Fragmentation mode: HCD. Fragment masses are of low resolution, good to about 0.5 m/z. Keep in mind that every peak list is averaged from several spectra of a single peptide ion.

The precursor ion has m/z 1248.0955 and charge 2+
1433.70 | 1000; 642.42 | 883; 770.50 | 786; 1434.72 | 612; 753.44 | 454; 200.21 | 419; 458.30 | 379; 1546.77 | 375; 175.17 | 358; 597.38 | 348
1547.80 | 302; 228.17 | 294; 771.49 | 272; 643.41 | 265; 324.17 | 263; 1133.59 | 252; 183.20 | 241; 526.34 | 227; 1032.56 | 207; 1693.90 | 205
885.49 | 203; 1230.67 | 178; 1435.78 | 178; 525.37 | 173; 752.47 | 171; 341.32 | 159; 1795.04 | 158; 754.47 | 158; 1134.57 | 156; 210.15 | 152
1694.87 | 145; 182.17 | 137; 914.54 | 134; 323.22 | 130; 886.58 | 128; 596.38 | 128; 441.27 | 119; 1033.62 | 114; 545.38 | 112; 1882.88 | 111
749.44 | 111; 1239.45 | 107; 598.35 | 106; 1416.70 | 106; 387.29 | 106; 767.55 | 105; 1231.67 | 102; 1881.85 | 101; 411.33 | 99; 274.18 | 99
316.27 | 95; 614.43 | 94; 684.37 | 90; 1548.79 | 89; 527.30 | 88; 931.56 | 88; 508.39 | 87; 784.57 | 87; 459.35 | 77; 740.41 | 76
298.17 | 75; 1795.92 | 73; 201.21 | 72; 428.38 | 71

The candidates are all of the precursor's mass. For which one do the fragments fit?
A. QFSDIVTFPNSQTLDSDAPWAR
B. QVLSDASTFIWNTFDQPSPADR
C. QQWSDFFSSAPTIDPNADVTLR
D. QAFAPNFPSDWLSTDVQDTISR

QVLSDASTFIWNTFDQPSPADR, candidate B.

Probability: 99%
Peaks accounted for: 175.17 -> y1; 200.21 -> a2; 210.15 -> b2-H2O; 228.17 -> b2; 323.22 -> b3-H2O; 324.17 -> b3-NH3; 341.32 -> b3; 411.33 -> b4-NH3; 428.38 -> b4; 441.27 -> y4-NH3; 458.30 -> y4; 459.35 -> y4 M+1; 525.37 -> b5-H2O; 526.34 -> b5-NH3; 545.38 -> y5; 596.38 -> b6-H2O; 597.38 -> b6-NH3; 598.35 -> b6-NH3 M+1; 614.43 -> b6; 642.42 -> y6; 643.41 -> y6 M+1; 684.37 -> b7-NH3; 752.47 -> y7-H2O; 753.44 -> y7-NH3; 754.47 -> y7-NH3 M+1; 770.50 -> y7; 771.49 -> y7 M+1; 784.57 -> b8-H2O; 885.49 -> y8; 886.58 -> y8 M+1; 931.56 -> b9-H2O; 1032.56 -> y9; 1033.62 -> y9 M+1; 1133.59 -> y10; 1134.57 -> y10 M+1; 1230.67 -> b11-H2O; 1239.45 -> prec-H2O++; 1416.70 -> y12-NH3; 1433.70 -> y12; 1434.72 -> y12 M+1; 1546.77 -> y13; 1547.80 -> y13 M+1; 1693.90 -> y14; 1694.87 -> y14 M+1; 1795.04 -> y15; 1795.92 -> y15 M+1; 1881.85 -> y16; 1882.88 -> y16 M+1